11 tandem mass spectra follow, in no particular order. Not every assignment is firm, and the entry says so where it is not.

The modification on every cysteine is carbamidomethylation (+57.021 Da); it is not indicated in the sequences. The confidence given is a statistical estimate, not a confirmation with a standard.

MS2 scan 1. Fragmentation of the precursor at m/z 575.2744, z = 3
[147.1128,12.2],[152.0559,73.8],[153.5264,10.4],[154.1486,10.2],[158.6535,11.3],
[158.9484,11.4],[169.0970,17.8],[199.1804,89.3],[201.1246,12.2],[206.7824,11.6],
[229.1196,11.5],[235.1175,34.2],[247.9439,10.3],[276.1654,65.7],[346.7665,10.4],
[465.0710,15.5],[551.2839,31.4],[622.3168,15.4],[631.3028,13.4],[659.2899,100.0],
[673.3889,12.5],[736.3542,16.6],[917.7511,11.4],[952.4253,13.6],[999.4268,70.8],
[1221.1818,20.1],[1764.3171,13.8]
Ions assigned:
  147.1128 y1
  235.1175 b2
  551.2839 y5
  622.3168 y6
  659.2899 b6
  736.3542 y7
  952.4253 y9
Assignment: HPGYGFLSENAGFAEK (probable, 90%)

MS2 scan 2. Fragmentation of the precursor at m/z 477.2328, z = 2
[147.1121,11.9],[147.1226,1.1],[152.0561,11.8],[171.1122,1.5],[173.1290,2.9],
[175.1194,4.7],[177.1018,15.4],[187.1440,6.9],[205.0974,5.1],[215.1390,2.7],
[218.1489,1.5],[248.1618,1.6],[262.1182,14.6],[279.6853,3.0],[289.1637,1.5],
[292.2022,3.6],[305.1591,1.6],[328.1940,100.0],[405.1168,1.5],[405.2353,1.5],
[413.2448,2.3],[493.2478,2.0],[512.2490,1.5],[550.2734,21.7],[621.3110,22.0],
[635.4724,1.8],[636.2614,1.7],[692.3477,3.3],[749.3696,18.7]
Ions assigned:
  175.1194 y1
  177.1018 a2
  205.0974 b2
  262.1182 b3
  289.1637 y3
  493.2478 y5
  550.2734 y6
  621.3110 y7
  692.3477 y8
  749.3696 y9
Assignment: GFGAAGGFGGR (confident, 99%)

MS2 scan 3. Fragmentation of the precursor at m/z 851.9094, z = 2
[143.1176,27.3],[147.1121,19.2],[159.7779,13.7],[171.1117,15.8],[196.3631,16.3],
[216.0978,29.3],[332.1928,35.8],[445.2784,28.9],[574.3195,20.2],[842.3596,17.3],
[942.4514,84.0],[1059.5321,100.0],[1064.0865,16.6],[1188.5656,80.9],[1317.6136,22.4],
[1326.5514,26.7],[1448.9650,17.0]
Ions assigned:
  143.1176 a2
  147.1121 y1
  171.1117 b2
  216.0978 TN internal
  332.1928 y4
  445.2784 y5
  574.3195 y6
  942.4514 y9-H2O
  1059.5321 y10
  1188.5656 y11
  1317.6136 y12
Assignment: AVTNEEVT[+27.9949]QEELGGAK (probable, 85%)

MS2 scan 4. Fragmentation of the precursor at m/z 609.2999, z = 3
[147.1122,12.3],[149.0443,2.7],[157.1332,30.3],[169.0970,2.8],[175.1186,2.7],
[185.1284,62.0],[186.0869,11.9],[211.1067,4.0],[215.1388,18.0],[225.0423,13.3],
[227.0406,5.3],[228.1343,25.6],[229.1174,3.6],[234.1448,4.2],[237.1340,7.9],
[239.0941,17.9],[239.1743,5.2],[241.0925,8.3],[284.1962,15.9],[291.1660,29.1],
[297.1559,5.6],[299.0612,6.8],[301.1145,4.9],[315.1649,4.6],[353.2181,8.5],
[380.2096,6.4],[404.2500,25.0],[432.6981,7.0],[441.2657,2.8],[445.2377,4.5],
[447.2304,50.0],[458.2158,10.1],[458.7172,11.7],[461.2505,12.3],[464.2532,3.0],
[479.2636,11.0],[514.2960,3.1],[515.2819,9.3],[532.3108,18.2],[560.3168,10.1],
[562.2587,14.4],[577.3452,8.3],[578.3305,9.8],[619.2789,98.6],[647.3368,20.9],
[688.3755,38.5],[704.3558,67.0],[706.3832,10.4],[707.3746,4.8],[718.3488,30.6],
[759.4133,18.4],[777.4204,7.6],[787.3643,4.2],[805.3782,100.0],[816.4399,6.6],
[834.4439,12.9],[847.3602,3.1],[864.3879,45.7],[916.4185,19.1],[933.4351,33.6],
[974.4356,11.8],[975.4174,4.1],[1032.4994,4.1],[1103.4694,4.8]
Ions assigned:
  147.1122 y1
  186.0869 GQ internal
  215.1388 a2
  228.1343 VQ internal
  234.1448 y2
  237.1340 VH internal
  291.1660 y3
  301.1145 GN[+0.9840]Q internal
  315.1649 y6-H2O 2+
  380.2096 b7-H2O 2+
  404.2500 y4
  432.6981 y8 2+
  461.2505 b4-H2O
  479.2636 b4
  514.2960 y5-H2O
  515.2819 y5-NH3
  532.3108 y5
  560.3168 b5-H2O
  578.3305 b5
  647.3368 y6
  688.3755 b6-H2O
  704.3558 y7
  706.3832 b6
  759.4133 b7-H2O
  777.4204 b7
  816.4399 b8-H2O
  834.4439 b8
  847.3602 y8-NH3
  864.3879 y8
  974.4356 y9-H2O
  975.4174 y9-NH3
  1103.4694 y11-NH3
Assignment: EIVHVQAGQCGN[+0.9840]QIGSK (confident, 98%)

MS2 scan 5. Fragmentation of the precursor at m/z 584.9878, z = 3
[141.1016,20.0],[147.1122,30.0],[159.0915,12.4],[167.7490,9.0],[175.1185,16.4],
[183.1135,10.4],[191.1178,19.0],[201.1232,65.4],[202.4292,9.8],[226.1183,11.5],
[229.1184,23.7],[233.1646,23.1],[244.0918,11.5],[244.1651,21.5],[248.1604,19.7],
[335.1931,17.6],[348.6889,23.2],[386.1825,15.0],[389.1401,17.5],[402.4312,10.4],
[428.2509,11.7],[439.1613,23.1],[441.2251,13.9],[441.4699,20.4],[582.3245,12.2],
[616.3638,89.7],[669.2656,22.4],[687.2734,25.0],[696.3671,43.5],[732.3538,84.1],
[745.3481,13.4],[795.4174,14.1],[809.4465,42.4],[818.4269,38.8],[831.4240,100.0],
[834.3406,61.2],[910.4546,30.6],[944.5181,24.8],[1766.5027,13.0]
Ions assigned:
  147.1122 y1
  201.1232 a2
  226.1183 PQ internal
  229.1184 b2
  244.0918 N[+0.9840]GA internal
  348.6889 b6 2+
  582.3245 b5
  696.3671 b6
  732.3538 y7
  795.4174 b15-NH3 2+
  809.4465 b7
  831.4240 y8
  944.5181 y9
Assignment: DLKPQNLLVDNN[+0.9840]GAIK (likely, 70%); else DLKPQNLLVDN[+0.9840]NGAIK (unlikely, 15%)
Too few site-determining ions to place the modification firmly.

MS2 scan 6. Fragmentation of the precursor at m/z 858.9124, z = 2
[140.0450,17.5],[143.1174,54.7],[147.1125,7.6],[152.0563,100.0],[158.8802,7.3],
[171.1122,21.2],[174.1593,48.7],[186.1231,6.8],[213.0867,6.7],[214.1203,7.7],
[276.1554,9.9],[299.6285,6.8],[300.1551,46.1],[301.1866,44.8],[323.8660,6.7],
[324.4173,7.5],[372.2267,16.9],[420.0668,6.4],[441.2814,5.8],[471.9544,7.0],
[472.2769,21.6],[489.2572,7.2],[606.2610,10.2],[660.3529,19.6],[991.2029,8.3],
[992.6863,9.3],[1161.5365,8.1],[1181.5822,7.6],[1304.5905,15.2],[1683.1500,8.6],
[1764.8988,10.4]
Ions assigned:
  143.1174 a2
  147.1125 y1
  171.1122 b2
  276.1554 y2
  300.1551 b3
  472.2769 y4
  660.3529 y6
  1304.5905 y12
Assignment: GIEIGDEDDLSTPVEK (probable, 90%)

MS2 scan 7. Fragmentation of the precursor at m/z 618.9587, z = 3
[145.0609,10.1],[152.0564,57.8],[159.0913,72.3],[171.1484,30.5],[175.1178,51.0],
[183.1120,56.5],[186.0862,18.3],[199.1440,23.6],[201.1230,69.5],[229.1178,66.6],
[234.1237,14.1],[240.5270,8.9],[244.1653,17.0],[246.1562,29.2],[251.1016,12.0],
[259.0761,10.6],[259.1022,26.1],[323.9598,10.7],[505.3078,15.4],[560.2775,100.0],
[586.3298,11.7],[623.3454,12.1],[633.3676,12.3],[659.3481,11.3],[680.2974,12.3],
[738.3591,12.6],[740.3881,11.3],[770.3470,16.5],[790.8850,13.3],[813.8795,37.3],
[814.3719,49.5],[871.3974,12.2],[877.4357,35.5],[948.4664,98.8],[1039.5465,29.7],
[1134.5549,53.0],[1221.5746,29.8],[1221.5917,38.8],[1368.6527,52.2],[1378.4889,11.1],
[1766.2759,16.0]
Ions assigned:
  145.0609 SG internal
  159.0913 Imm-W
  201.1230 a2
  229.1178 b2
  259.1022 SGN internal
  505.3078 y4
  633.3676 y5
  813.8795 y14 2+
  871.3974 y15 2+
  877.4357 y7
  948.4664 y8
  1134.5549 y9
  1221.5917 y10
  1368.6527 y11
Assignment: LDSGNFSWAS[+27.9949]EQTTRK (probable, 85%)

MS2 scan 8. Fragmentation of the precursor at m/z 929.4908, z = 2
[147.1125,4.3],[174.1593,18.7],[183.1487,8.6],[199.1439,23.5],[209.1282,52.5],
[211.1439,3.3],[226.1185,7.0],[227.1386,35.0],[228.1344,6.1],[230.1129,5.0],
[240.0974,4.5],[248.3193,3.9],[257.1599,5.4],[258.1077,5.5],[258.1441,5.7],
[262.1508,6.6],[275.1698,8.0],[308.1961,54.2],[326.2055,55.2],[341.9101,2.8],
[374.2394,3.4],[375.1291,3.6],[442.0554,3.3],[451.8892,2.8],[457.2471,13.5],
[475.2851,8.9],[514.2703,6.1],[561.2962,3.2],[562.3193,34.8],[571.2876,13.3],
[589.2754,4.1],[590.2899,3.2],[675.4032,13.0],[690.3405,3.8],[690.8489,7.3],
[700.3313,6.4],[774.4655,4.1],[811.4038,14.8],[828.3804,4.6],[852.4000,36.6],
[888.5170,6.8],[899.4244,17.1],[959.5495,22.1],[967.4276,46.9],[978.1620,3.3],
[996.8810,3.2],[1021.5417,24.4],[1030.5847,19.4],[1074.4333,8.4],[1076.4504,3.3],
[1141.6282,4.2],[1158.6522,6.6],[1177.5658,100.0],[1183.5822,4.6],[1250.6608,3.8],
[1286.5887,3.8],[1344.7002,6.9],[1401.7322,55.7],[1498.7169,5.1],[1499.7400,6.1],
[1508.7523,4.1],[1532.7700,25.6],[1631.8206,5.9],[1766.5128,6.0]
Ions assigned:
  147.1125 y1
  199.1439 a2
  209.1282 b2-H2O
  227.1386 b2
  228.1344 VQ internal
  230.1129 EQ-CO internal
  240.0974 EQ-H2O internal
  257.1599 y2-H2O
  258.1077 EQ internal
  258.1441 y2-NH3
  275.1698 y2
  308.1961 b3-H2O
  326.2055 b3
  374.2394 y3
  375.1291 MGGE internal
  457.2471 b4
  475.2851 y4
  514.2703 b5
  562.3193 y5
  571.2876 b6
  675.4032 y6
  700.3313 b7
  774.4655 y7
  828.3804 b8
  888.5170 y8
  899.4244 b9
  959.5495 y9
  1030.5847 y10
  1141.6282 y11-NH3
  1158.6522 y11
  1183.5822 b12
  1344.7002 y13
  1401.7322 y14
  1532.7700 y15
  1631.8206 y16
Assignment: [+26.0157]-ISVMGGEQAANVLSTVQK (probable, 90%)

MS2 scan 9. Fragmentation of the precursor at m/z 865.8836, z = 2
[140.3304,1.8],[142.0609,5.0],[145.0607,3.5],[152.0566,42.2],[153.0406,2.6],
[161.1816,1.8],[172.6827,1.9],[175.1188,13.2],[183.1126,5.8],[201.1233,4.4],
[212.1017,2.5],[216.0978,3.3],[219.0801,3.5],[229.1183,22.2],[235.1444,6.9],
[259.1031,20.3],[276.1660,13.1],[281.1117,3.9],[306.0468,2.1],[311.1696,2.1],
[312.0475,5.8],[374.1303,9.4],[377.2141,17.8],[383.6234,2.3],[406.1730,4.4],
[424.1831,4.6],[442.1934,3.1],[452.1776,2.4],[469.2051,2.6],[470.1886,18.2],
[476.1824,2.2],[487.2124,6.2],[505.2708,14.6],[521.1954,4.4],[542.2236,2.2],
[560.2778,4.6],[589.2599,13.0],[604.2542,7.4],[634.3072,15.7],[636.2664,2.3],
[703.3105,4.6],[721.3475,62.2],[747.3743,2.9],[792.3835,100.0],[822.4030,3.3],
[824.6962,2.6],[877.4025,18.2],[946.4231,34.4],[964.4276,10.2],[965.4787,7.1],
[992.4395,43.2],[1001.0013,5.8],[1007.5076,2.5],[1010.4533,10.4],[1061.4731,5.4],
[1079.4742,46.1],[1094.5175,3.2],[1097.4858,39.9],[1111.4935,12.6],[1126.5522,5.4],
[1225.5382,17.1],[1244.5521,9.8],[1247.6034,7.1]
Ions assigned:
  145.0607 SG internal
  175.1188 y1
  201.1233 a2
  229.1183 b2
  259.1031 SGN internal
  276.1660 y2
  374.1303 DSGN internal
  377.2141 y3
  406.1730 SGNF internal
  469.2051 b5-H2O
  470.1886 b5-NH3
  487.2124 b5
  505.2708 y4
  703.3105 b7-H2O
  721.3475 y6
  792.3835 y7
  992.4395 y8-H2O
  1010.4533 y8
  1079.4742 y9-H2O
  1097.4858 y9
  1244.5521 y10
Assignment: LDSGNFSW[+31.9898]ASEQTTR (probable, 90%)

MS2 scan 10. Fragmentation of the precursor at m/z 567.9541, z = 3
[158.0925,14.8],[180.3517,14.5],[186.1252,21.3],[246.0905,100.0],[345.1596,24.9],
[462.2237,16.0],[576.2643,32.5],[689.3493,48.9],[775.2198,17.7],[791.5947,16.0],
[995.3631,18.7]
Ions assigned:
  246.0905 b2
  345.1596 b3
  462.2237 y4
  576.2643 y5
  689.3493 y6
Assignment: MNVLADALNAINN[+0.9840]AEK (likely, 70%); else MNVLADALNAIN[+0.9840]NAEK (unlikely, 15%)
Too few site-determining ions to place the modification firmly.

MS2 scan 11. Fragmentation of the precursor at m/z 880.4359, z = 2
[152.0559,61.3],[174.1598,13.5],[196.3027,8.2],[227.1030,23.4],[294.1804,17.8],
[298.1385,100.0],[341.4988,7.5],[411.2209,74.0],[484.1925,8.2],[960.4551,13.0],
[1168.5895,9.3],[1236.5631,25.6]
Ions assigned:
  227.1030 b2
  294.1804 y2
  298.1385 b3
  411.2209 b4
  960.4551 y8
  1236.5631 y10
Assignment: [+27.9949]-TPALIFEHVNNSDFK (unlikely, 30%); else T[+27.9949]PALIFEHVNNSDFK (unlikely, 10%)
Too few site-determining ions to place the modification firmly.

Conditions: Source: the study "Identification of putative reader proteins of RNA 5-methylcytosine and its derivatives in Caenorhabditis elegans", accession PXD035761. Sample origin: Caenorhabditis elegans. Digested with trypsin. The mass spectrometer was Q Exactive. Peaks come from MaxQuant's processed lists, in which most multiply charged fragments are given as 1+.